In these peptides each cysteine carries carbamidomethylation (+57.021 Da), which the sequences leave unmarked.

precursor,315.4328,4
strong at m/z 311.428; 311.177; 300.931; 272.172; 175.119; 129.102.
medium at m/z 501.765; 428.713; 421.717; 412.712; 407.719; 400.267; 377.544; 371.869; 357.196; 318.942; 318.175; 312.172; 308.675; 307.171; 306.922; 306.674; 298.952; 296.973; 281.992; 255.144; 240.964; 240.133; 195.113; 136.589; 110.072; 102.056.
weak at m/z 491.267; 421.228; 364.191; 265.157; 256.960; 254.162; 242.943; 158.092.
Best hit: KKKEESEKPR
Confidence: high
Modified residues: none
Precursor mass error: -1.6 ppm
Bonds covered: 7 of 9
Order not fixed by the main ion series: K3-E5
Marked peaks: y1 at 175.119, y2 at 272.172, y2 2+ at 136.589, y3 at 400.267, y4 2+ at 265.157, y5 2+ at 308.675, y8 2+ at 501.765, y9 3+ at 377.544, b2 2+ at 129.102, y1-NH3 at 158.092, y2-H2O at 254.162, y2-NH3 at 255.144, y6-H2O 2+ at 364.191, y7-H2O 2+ at 428.713, b6-NH3 2+ at 357.196, b7-H2O 2+ at 421.228, b7-NH3 2+ at 421.717, precursor-NH3 4+ at 311.177, imm E at 102.056, precursor-NH3 4+ 13C at 311.428

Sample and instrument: The analysed material came from Homo sapiens. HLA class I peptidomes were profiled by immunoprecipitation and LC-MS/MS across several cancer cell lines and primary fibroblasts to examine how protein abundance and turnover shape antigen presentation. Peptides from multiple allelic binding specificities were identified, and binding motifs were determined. Recorded for this sample: strain: HCC1143; material: cells; extract: HLA class I bound peptides (immunoprecipitation); method: Q Exactive. Acquired with HCD fragmentation.